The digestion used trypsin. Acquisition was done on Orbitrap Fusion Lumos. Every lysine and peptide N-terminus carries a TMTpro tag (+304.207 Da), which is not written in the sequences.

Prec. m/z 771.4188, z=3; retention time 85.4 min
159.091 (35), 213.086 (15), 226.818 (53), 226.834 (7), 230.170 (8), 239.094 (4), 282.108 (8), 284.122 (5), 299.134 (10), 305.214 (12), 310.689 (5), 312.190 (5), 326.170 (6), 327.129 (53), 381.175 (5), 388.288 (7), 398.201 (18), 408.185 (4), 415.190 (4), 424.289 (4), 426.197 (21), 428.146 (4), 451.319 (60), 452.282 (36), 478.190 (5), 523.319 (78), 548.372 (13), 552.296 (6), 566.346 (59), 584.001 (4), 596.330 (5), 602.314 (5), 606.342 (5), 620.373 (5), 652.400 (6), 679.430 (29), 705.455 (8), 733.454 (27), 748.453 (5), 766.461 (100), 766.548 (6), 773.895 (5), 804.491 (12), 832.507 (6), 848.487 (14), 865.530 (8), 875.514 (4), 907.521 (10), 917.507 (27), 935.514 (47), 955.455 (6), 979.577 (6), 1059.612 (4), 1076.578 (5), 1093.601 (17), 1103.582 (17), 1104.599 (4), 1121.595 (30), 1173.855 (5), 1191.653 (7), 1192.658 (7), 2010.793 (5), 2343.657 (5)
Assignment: FAPLN(deam)SWPDNVSLDK (99%)
PTMs: deamidation on N5; Calculated monoisotopic mass: 2311.2345 Da; Mass error: +0.0 ppm; Share of listed intensity explained: 74%; Backbone bonds with an ion: 13 of 14; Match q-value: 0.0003; Precursor neutral mass: 2311.235 Da; Order not shown by the fragments: P8-D9
Assigned peaks:
y4: 766.461
b2: 523.319
y1: 451.319
y2: 566.346
PDN internal: 327.129
b6: 935.514
b1: 452.282
imm(W): 159.091
b7: 1121.595
y3: 679.430
b6-H2O: 917.507
b4: 733.454
PDNV internal: 426.197
a7: 1093.601
b7-H2O: 1103.582
PD internal: 213.086
b5: 848.487
tag ion: 305.214
a6: 907.521
y5: 865.530
y8 13C: 1192.658
y8: 1191.653
PLN(deam) internal: 326.170
y6: 979.577
y4-H2O: 748.453
b3: 620.373
y8 2+: 596.330
a1: 424.289